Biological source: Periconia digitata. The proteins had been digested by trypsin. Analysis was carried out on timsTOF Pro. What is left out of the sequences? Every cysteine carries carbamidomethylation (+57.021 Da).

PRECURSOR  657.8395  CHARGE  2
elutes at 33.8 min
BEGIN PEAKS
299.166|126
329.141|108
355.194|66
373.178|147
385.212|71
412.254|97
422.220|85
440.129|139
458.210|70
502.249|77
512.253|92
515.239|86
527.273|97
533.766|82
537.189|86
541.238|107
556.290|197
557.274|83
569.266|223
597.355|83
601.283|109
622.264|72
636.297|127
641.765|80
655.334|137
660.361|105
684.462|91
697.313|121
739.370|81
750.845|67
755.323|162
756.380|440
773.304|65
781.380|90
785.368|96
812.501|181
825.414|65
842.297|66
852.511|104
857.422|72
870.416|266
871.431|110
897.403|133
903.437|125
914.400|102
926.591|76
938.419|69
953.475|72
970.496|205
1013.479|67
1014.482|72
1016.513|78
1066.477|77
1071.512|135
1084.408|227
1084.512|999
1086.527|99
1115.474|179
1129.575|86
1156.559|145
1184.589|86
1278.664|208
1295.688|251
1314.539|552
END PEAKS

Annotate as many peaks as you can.
660.361 (y7), 903.437 (y9 +DQ), 1016.513 (y10 +I), 299.166 (b3 +AVQ), 412.254 (b4 +I), 527.273 (b5 +D), 655.334 (b6 +Q), 756.380 (b7 +T), 870.416 (b9 +GG), 1084.512 (b11 +VD), 739.370 (b7-NH3), 329.141 (int GGVD)

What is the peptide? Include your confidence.
1. AVQIDQTGGVDVL - confident